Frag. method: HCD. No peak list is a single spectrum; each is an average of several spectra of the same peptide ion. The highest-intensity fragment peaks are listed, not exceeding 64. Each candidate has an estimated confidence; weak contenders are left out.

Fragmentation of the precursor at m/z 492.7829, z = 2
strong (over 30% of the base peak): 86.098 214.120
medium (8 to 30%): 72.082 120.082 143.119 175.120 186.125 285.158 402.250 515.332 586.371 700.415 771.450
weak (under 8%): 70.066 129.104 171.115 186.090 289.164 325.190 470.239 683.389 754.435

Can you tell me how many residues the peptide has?
Number of residues: 9.

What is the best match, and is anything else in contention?
(carb)-GIANALLNR (confident)

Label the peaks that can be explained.
- y1, 175.120
- y2, 289.164
- y3, 402.250
- y4, 515.332
- y5, 586.371
- y6, 700.415
- y7, 771.450
- b2, 214.120
- b3, 285.158
- b5, 470.239
- y6-NH3, 683.389
- a2, 186.125
- AN internal, 186.090
- Imm-L/I, 86.098

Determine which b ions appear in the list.
b2, b3 and b5.